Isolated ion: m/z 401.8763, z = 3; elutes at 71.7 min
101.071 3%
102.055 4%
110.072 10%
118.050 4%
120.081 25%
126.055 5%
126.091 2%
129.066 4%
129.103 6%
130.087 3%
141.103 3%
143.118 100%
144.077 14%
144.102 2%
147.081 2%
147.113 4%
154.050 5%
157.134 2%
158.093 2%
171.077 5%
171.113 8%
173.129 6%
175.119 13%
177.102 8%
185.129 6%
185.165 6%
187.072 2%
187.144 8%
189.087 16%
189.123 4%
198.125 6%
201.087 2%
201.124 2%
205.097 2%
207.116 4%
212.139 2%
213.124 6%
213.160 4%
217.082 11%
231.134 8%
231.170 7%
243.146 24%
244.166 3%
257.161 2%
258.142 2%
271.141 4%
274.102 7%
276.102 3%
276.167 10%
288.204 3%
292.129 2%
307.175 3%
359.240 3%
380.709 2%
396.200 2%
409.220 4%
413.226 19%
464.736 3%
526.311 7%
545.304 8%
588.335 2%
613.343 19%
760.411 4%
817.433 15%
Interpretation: [+57.0215]-LSEGFSIHTR (confidence 80%) / none of these (confidence 20%)
Neutral mass: 1202.607 Da
What each peak is:
101.071 3% ?
102.055 4% E immonium
110.072 10% H immonium
118.050 4% ?
120.081 25% F immonium
126.055 5% ?
126.091 2% ?
129.066 4% ?
129.103 6% ?
130.087 3% ?
141.103 3% ?
143.118 100% a1
144.077 14% ?
144.102 2% ?
147.081 2% ?
147.113 4% ?
154.050 5% ?
157.134 2% ?
158.093 2% y1-NH3
171.077 5% ?
171.113 8% b1
173.129 6% int SI-CO
175.119 13% y1
177.102 8% int GF-CO
185.129 6% ?
185.165 6% ?
187.072 2% int EG
187.144 8% ?
189.087 16% int SE-CO
189.123 4% ?
198.125 6% ?
201.087 2% ?
201.124 2% int SI
205.097 2% int GF
207.116 4% y3++
212.139 2% ?
213.124 6% ?
213.160 4% ?
217.082 11% int SE
231.134 8% ?
231.170 7% ?
243.146 24% ?
244.166 3% ?
257.161 2% ?
258.142 2% b2
271.141 4% ?
274.102 7% int SEG
276.102 3% ?
276.167 10% y2
288.204 3% ?
292.129 2% int GFS
307.175 3% y5++
359.240 3% ?
380.709 2% y6++
396.200 2% parent-NH3+++
409.220 4% y7++
413.226 19% y3
464.736 3% ?
526.311 7% y4
545.304 8% ?
588.335 2% ?
613.343 19% y5
760.411 4% y6
817.433 15% y7

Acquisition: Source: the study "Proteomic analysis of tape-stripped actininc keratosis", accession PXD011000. Biological source: Homo sapiens. Conditions of this sample: material: skin stratum corneum (tape strip); clinical group: actinic keratosis lesion. The proteins were cleaved with trypsin. The measurements used Q Exactive as the mass spectrometer and HCD for fragmentation.